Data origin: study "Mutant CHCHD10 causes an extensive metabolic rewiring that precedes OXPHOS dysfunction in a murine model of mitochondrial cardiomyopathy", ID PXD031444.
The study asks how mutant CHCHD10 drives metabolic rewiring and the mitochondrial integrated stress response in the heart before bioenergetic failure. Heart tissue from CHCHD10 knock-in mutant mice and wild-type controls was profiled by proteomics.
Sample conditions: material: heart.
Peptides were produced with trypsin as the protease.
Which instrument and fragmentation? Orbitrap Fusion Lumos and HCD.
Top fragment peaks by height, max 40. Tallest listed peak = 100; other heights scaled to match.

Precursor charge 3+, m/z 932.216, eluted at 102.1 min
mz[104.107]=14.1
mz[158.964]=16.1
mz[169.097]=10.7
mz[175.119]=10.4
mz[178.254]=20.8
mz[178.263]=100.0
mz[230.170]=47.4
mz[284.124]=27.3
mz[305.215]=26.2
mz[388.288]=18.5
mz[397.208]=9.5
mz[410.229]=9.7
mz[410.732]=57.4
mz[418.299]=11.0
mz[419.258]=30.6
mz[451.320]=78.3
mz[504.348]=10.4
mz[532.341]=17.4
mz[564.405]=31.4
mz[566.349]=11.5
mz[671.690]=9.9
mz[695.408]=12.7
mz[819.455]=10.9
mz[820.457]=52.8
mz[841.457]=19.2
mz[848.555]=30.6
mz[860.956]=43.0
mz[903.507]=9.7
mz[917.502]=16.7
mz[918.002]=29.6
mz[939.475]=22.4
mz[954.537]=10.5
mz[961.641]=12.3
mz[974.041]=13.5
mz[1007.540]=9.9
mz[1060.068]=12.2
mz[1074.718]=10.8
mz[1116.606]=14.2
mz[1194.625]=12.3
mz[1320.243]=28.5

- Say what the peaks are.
  cleaved tag at 305.215; b1 at 419.258; y1 at 451.320; a2 at 504.348; b2 at 532.341; y2 at 564.405; b3 at 695.408; y5 at 848.555; b9^2+ at 860.956; b10^2+ at 917.502; b10^2+ isotope at 918.002; b5 at 939.475; y6 at 961.641; b11^2+ at 974.041; y7 at 1074.718

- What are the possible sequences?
  (+304.21)-NIYEDAK(+304.21)YDIIGNILK(+304.21) [very strong, 99%]

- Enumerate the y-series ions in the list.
  y1, y2, y5, y6 and y7.

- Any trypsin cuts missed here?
  Missed sites: 1, after K7.